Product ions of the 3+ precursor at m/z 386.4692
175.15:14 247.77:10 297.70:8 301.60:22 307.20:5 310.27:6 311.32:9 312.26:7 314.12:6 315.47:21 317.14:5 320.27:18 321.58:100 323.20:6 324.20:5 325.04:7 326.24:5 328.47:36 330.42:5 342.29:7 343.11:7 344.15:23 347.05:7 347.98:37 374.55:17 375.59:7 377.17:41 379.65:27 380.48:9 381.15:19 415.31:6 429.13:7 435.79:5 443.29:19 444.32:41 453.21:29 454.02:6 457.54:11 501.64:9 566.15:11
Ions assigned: no ion series assigned
Interpretation: no confident match

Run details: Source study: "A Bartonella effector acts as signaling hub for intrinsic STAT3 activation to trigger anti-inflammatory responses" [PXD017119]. Taxon: Mus musculus. Mouse dendritic-like JAWS II cells were induced to express GFP-fused Bartonella henselae effector BepD constructs. Phosphoproteomics was used to identify signaling changes, including STAT3 stimulation. Recorded for this sample: strain: JAWS II; extract: TiO2 phosphopeptide enrichment. Measurements were performed with LTQ Orbitrap Elite as the instrument. Fragments were measured at unit resolution, so match them within 0.5 m/z.